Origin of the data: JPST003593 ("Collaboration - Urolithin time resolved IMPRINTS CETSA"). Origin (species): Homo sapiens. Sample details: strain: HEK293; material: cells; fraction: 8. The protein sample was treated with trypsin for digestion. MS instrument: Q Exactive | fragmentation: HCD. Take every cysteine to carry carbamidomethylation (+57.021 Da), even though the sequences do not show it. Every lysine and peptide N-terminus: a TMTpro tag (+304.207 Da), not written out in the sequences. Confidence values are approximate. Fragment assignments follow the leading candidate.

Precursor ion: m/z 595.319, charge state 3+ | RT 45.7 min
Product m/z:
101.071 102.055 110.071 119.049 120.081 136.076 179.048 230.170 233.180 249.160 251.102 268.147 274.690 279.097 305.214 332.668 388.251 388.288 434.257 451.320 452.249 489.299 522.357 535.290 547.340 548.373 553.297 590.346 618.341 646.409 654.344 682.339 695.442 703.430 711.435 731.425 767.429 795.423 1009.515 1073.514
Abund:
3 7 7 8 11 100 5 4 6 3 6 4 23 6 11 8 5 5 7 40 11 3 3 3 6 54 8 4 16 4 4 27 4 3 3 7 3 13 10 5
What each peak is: 451.320: y1; 548.373: y2; 274.690: y2++; 711.435: y3; 452.249: b1; 553.297: b2; 682.339: b3; 795.423: b4; 1073.514: b6; 489.299: b2-CH4SO; 535.290: b2-H2O; 618.341: b3-CH4SO; 731.425: b4-CH4SO; 1009.515: b6-CH4SO; 654.344: a3; 767.429: a4; 251.102: internal YD-CO; 279.097: internal YD; 102.055: imm E; 136.076: imm Y; 305.214: whole tag
Ranking: {"M[+15.9949]TELYDYPK": "almost certain, 99%"}
Formula: C69[13C]14H128N12[15N]4O24S; Bond coverage: 7 of 8; From protein: Prolyl endopeptidase (PREP, P48147); Observed mass: 1782.935 Da; Order not fixed by the main ion series: Y5-D6